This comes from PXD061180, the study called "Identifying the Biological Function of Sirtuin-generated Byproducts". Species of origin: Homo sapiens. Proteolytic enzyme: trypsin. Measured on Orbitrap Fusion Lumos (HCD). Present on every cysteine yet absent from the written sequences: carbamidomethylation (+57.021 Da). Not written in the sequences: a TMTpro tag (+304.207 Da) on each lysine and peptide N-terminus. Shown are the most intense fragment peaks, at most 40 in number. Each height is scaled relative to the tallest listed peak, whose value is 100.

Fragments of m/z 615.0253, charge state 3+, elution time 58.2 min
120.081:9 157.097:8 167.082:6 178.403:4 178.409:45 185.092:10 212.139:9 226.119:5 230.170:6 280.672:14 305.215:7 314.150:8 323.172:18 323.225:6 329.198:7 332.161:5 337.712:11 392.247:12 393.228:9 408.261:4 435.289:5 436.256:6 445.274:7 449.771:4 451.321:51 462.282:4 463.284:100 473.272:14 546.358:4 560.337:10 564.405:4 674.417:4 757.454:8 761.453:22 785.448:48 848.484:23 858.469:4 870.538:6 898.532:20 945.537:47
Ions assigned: 451.321 = y1 +K | 761.453 = y3 +FY | 848.484 = y4 +S | 945.537 = y5 +P | 473.272 = y5²⁺ | 392.247 = b1 +S | 463.284 = b2 +A | 560.337 = b3 +P | 785.448 = b5 +PQ | 898.532 = b6 +L | 445.274 = b2-H2O | 435.289 = a2 | 757.454 = a5 | 870.538 = a6 | 157.097 = internal PS-CO | 167.082 = internal PS-H2O | 185.092 = internal PS | 226.119 = internal PQ | 314.150 = internal PSF-H2O | 323.172 = internal PPQ | 332.161 = internal PSF | 436.256 = internal PPQL | 120.081 = F immonium | 305.215 = intact tag
Peptide: SAPPQLPSFYK
Assignment confidence: 0.99
Mods: only the fixed ones
Formula: C75[13C]14H137N15[15N]4O22
Monoisotopic mass: 1842.0537 Da
Mass error: +0.2 ppm
Share of listed intensity explained: 77%
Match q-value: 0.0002
Species: Homo sapiens
Neutral mass: 1842.054 Da